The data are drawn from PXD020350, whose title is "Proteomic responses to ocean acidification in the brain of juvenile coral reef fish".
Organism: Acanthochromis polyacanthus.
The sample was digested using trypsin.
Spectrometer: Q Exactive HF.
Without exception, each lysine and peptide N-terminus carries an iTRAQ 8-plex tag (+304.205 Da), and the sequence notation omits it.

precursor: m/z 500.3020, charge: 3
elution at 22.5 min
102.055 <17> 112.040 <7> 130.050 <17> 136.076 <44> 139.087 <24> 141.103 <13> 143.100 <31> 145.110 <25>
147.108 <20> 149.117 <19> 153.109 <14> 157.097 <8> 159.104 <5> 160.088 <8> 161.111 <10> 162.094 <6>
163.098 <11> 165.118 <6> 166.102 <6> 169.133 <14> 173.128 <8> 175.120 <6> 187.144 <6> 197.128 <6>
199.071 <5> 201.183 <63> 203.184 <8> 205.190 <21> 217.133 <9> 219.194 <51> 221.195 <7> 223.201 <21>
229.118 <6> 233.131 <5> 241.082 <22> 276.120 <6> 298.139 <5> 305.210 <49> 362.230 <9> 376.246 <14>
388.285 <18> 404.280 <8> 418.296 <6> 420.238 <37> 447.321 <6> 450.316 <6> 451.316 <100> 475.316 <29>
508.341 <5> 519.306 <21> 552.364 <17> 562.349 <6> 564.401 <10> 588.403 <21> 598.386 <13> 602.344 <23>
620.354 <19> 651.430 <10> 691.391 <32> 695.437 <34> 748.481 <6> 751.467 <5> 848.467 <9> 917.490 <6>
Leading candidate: DVTLDSIK 99%
Chemical formula: C52[13C]14H115N15[15N]2O21 | Precursor error: -1.5 ppm | Explained intensity: 26% | Bonds covered: 6 of 7 | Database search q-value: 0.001
Marked peaks: 305.210 intact tag | 420.238 b(1) | 451.316 y(1) | 519.306 b(2) | 564.401 y(2) | 602.344 b(3)-H2O | 620.354 b(3) | 651.430 y(3) | 848.467 b(5) | 917.490 b(6)-H2O